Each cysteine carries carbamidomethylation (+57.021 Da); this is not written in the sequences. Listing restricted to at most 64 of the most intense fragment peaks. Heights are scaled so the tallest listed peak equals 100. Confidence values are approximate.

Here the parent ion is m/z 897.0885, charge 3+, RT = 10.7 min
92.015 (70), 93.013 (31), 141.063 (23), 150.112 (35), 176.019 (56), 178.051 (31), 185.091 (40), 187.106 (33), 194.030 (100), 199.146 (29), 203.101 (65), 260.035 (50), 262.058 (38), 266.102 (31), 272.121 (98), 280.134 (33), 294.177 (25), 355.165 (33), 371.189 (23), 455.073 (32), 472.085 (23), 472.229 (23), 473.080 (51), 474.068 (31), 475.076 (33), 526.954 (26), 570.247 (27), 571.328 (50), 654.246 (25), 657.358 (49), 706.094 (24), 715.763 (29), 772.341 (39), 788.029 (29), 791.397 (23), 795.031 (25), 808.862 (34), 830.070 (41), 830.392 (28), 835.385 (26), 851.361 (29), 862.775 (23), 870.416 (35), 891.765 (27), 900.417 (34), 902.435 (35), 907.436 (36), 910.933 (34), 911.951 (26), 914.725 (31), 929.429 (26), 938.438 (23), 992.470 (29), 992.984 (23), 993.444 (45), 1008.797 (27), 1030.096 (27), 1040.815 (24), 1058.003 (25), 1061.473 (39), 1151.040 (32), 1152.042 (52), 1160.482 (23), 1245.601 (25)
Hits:
1. TTSVTSEYGTPHIDHLEQSSDKEK - 0.60
Matched peaks: 910.933 -> y16++, 992.470 -> y17++ +Y, 1151.040 -> y20++ +TSE, 203.101 -> b2 +TT, 870.416 -> b16++, 902.435 -> y16-NH3++, 185.091 -> b2-H2O, 272.121 -> b3-H2O, 371.189 -> b4-H2O, 851.361 -> b8-H2O

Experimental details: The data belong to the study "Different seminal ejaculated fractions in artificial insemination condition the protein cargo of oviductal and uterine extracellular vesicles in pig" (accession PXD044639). The sample was prepared from Sus scrofa domesticus. Conditions of this sample: strain: Large White x Landrace crossbred sows; time: day 6 after onset of estrus or insemination; method: Agilent 6550 Q-TOF, reversed-phase C18, positive ESI, auto MS/MS. Protein cleavage by trypsin. Peptide fragmentation: CID.